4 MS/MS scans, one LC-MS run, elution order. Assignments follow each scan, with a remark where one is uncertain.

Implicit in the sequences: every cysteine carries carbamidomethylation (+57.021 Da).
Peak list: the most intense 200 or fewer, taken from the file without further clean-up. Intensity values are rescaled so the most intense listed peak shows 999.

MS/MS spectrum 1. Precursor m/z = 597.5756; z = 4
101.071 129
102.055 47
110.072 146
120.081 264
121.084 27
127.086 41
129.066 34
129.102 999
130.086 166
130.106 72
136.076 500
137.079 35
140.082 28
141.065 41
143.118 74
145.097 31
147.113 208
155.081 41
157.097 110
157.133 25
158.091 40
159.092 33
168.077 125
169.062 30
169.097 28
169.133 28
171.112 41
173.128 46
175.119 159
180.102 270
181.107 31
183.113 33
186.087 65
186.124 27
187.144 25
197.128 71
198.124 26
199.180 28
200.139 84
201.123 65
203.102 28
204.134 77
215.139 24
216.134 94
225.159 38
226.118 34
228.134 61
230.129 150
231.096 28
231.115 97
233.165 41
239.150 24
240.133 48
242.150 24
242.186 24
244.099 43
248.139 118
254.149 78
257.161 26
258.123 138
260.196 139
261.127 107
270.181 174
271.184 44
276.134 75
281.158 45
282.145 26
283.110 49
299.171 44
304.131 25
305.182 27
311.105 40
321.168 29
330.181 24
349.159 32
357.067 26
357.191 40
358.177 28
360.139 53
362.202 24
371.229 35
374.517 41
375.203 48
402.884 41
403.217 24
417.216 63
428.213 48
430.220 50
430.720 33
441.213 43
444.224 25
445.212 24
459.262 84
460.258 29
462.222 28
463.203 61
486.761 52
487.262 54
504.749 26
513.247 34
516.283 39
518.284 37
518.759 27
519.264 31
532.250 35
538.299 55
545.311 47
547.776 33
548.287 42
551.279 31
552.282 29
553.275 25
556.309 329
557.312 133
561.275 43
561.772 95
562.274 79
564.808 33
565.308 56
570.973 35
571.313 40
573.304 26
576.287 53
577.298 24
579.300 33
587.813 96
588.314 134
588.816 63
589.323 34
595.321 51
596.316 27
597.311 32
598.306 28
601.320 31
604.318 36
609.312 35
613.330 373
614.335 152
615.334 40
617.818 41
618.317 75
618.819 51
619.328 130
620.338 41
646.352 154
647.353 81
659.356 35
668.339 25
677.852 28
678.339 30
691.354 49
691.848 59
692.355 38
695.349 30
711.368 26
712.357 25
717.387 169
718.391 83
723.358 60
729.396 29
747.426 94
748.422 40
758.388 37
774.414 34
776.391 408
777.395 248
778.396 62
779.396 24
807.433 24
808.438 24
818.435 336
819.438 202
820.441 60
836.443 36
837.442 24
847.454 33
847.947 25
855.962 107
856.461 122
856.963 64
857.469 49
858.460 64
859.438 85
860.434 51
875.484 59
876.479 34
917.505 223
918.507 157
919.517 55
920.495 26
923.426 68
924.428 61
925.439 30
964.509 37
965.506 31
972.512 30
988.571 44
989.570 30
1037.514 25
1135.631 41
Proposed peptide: QGIYSKPGGHNLFIQKTEELK
Est. probability: 99%
Close rivals: none found
Bonds covered: 12 of 20
Peak assignments: a1+ = 101.071 | imm E = 102.055 | imm H = 110.072 | imm F = 120.081 | imm F isotope = 121.084 | y1-H2O+ = 129.102 | y1-NH3+ = 130.086 | y1-H2O+ isotope = 130.106 | imm Y = 136.076 | imm Y isotope = 137.079 | y1+ = 147.113 | a2+ = 158.091 | b2-H2O+ = 168.077 | b2-NH3+ = 169.062 | b2+ = 186.087 | y2-H2O+ = 242.186 | y2+ = 260.196 | b3-H2O+ = 281.158 | b3-NH3+ = 282.145 | b3+ = 299.171 | b6-H2O++ = 330.181 | internal PGGH = 349.159 | internal TEE = 360.139 | y3-H2O+ = 371.229 | internal NLF = 375.203 | b4-H2O+ = 444.224 | b4-NH3+ = 445.212 | internal PGGHN = 463.203 | b10-NH3++ = 504.749 | y4+ = 518.284 | b11-H2O++ = 561.275 | b11-NH3++ = 561.772 | b11-NH3++ isotope = 562.274 | y15+++ = 570.973 | internal PGGHNL = 576.287 | y5-H2O+ = 601.320 | b12-H2O++ = 617.818 | b12-NH3++ = 618.317 | b12-NH3++ isotope = 618.819 | y5+ = 619.328 | b6-H2O+ = 659.356 | b13-H2O++ = 691.354 | b13-NH3++ = 691.848 | b13-NH3++ isotope = 692.355 | y6+ = 747.426 | b7+ = 774.414 | y14++ = 807.433 | y15-NH3++ = 847.454 | y15++ = 855.962 | y15++ isotope = 856.461 | y15++ 2nd isotope = 856.963 | y15++ 3rd isotope = 857.469 | y7-NH3+ = 858.460 | y7+ = 875.484 | y8+ = 988.571 | y8+ isotope = 989.570 | y9+ = 1135.631

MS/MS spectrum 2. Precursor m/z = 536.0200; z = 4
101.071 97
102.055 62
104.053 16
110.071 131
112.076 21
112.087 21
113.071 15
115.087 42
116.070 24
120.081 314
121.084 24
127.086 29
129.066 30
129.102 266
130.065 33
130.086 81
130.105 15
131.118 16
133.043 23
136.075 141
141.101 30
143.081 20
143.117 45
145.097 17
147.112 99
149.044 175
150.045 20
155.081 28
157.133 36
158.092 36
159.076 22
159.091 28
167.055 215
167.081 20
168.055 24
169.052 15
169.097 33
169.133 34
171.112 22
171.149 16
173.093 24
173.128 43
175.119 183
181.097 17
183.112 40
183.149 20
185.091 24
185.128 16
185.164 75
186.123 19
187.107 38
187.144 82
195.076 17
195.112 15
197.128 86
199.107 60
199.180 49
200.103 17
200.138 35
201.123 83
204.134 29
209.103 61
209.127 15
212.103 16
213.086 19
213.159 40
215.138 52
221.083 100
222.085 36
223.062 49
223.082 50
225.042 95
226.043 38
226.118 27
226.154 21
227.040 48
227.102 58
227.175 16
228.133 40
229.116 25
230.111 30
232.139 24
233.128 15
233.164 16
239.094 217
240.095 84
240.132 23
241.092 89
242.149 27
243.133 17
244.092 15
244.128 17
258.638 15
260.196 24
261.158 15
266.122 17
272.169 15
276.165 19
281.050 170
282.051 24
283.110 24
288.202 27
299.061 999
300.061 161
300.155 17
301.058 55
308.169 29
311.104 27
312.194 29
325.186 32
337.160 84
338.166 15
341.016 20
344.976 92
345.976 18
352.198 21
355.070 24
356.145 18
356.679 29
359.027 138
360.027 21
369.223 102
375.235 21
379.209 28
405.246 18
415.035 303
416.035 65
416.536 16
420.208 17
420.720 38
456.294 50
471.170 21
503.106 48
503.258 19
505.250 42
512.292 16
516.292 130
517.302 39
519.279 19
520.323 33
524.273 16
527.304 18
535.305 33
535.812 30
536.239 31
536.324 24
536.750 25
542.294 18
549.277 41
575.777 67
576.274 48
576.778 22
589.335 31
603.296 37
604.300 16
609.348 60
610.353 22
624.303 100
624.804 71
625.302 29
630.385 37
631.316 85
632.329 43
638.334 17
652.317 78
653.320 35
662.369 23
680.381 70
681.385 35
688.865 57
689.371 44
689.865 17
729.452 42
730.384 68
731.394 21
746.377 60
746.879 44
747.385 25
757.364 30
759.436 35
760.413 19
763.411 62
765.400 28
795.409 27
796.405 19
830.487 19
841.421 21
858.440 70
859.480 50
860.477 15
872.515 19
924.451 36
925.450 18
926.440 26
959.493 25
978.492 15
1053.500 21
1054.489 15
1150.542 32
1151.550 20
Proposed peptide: AHQPAFLQPPEEDAPHSLR via the M+1 peak
Est. probability: 90%
Close rivals: none found
Bonds covered: 16 of 18
Peak assignments: imm Q = 101.071 | imm E = 102.055 | imm H = 110.071 | imm R-NH3 = 112.087 | imm F = 120.081 | imm F isotope = 121.084 | y1-NH3+ = 158.092 | y1+ = 175.119 | b2+ = 209.103 | y2+ = 288.202 | b3+ = 337.160 | b3+ isotope = 338.166 | y3+ = 375.235 | b5+ = 505.250 | y4+ = 512.292 | y10++ = 575.777 | y10++ isotope = 576.274 | y10++ 2nd isotope = 576.778 | y5+ = 609.348 | y5+ isotope = 610.353 | y11++ = 624.303 | y11++ isotope = 624.804 | y11++ 2nd isotope = 625.302 | b6+ = 652.317 | b6+ isotope = 653.320 | y6-H2O+ = 662.369 | y6+ = 680.381 | y6+ isotope = 681.385 | b7+ = 765.400 | y7+ = 795.409 | y7+ isotope = 796.405 | y8+ = 924.451 | y8+ isotope = 925.450 | y9+ = 1053.500 | y10+ = 1150.542 | y10+ isotope = 1151.550

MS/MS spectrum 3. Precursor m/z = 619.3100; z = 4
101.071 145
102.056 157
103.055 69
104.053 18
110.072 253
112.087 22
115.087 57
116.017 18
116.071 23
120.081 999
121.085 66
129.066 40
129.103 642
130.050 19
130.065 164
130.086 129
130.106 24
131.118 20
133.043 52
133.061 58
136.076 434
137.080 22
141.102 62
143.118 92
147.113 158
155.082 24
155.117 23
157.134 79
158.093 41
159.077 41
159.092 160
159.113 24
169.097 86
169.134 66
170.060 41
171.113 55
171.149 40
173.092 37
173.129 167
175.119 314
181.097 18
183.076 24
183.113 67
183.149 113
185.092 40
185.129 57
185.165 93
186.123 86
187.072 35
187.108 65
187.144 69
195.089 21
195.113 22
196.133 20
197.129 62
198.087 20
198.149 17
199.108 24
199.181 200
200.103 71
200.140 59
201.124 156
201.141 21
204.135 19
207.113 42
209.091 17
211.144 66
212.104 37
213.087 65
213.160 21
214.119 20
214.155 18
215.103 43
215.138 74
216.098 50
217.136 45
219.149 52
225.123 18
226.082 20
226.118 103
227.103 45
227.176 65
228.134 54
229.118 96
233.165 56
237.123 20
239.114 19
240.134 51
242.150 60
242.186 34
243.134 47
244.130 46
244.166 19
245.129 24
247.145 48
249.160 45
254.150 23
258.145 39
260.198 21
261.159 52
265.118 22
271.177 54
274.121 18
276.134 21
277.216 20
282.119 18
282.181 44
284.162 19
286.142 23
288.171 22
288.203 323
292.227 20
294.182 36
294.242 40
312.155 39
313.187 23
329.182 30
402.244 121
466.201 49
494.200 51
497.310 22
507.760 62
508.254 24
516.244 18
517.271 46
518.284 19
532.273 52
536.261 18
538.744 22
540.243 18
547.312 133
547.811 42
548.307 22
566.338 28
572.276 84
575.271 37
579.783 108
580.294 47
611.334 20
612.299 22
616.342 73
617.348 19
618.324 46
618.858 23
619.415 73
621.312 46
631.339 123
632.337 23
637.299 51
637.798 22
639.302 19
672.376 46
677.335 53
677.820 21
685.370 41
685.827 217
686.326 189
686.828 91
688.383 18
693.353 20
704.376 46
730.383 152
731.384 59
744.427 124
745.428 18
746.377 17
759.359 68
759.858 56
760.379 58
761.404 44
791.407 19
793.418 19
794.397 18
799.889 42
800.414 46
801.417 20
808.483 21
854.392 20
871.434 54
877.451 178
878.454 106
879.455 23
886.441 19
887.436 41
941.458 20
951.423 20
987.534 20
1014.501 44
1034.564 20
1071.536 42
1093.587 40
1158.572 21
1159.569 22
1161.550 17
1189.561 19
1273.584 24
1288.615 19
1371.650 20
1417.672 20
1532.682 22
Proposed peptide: LIAQ(deam)ACVSIFPDSGHFNVDNIR
Est. probability: 70%
Close rivals: LIAQACVSIFPDSGHFNVDNIR via the M+1 peak (30%)
Peak assignments under the best match: imm H = 110.072 | imm R-NH3 = 112.087 | imm F = 120.081 | imm F isotope = 121.085 | imm C(cam) = 133.043 | y1-NH3+ = 158.093 | y1+ = 175.119 | a2+ = 199.181 | b2+ = 227.176 | y2-NH3+ = 271.177 | internal SGH = 282.119 | y2+ = 288.203 | y3+ = 402.244 | internal PDSGH = 494.200 | y8++ = 507.760 | y4+ = 517.271 | y9++ = 536.261 | y10++ = 579.783 | y5+ = 616.342 | y5+ isotope = 617.348 | y11++ = 637.299 | y11++ isotope = 637.798 | y12++ = 685.827 | y12++ isotope = 686.326 | y12++ 2nd isotope = 686.828 | y6+ = 730.383 | y6+ isotope = 731.384 | y13++ = 759.359 | y13++ isotope = 759.858 | y7+ = 877.451 | y7+ isotope = 878.454 | y7+ 2nd isotope = 879.455 | y8+ = 1014.501 | y9+ = 1071.536 | y10+ = 1158.572 | y10+ isotope = 1159.569 | y11+ = 1273.584

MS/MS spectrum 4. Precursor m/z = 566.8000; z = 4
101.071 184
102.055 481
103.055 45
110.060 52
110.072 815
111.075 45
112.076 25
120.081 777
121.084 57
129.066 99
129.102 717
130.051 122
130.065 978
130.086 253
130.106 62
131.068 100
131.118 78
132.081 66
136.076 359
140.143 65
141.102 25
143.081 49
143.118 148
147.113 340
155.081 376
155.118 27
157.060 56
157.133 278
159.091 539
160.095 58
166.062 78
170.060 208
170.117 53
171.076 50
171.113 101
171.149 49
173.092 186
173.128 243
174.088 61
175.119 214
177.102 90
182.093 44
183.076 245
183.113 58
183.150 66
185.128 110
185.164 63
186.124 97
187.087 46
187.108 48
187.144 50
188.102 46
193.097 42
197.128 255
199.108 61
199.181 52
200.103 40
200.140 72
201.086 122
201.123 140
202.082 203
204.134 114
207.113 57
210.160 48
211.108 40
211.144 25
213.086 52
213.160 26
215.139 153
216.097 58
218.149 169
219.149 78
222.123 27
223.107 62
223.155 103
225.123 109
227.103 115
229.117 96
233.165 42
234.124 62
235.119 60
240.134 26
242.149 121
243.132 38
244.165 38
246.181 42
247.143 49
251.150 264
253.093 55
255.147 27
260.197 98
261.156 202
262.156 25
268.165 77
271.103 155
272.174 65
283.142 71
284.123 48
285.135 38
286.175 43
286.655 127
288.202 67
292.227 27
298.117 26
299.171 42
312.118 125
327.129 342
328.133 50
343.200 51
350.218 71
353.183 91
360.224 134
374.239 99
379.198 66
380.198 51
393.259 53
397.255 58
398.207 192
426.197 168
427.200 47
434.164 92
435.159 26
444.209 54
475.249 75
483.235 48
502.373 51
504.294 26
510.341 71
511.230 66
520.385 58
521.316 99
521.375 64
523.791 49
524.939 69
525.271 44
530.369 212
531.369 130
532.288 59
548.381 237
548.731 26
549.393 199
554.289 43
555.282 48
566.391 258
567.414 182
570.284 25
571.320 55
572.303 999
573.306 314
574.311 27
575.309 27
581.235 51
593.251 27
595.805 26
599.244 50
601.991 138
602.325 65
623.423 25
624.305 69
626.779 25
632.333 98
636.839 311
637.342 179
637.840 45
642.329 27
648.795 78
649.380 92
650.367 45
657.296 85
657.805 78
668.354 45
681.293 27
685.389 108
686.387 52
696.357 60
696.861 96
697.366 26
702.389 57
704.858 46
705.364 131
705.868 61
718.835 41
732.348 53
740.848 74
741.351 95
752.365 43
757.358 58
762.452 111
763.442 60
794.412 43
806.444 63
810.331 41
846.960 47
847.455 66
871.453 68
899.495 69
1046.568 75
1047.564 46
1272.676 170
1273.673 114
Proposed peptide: EAELQAVLHPEFHIQFLGGK via the M+1 peak
Est. probability: 65%
Close rivals: EAELQ(deam)AVLHPEFHIQFLGGK (20%)
Peak assignments under the best match: imm Q = 101.071 | a1+ = 102.055 | imm H = 110.072 | imm H isotope = 111.075 | imm F = 120.081 | imm F isotope = 121.084 | y1-H2O+ = 129.102 | y1-NH3+ = 130.086 | y1+ = 147.113 | a2+ = 173.092 | b2-H2O+ = 183.076 | y2-H2O+ = 186.124 | y2-NH3+ = 187.108 | b2+ = 201.086 | y2+ = 204.134 | y3+ = 261.156 | y3+ isotope = 262.156 | internal QAV = 299.171 | b3-H2O+ = 312.118 | internal VLH = 350.218 | y4+ = 374.239 | internal HPEF = 511.230 | y5+ = 521.316 | y9++ = 523.791 | b6-H2O+ = 624.305 | y6-NH3+ = 632.333 | y11++ = 636.839 | y11++ isotope = 637.342 | y11++ 2nd isotope = 637.840 | b17+++ = 668.354 | y12-H2O++ = 696.357 | y12-NH3++ = 696.861 | y12-NH3++ isotope = 697.366 | y12++ = 705.364 | y12++ isotope = 705.868 | y7+ = 762.452 | y15++ = 846.960 | y15++ isotope = 847.455 | y8+ = 899.495 | y9+ = 1046.568 | y9+ isotope = 1047.564 | y11+ = 1272.676 | y11+ isotope = 1273.673

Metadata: The biological source of the sample is Homo sapiens. Experimental condition: material: peripheral blood mononuclear cells; treatment: inflammatory stimulation; extract: cytoplasmic protein fraction; method: Q Exactive, shotgun LC-MS/MS. The proteins were cleaved with trypsin. Fragmentation type: HCD.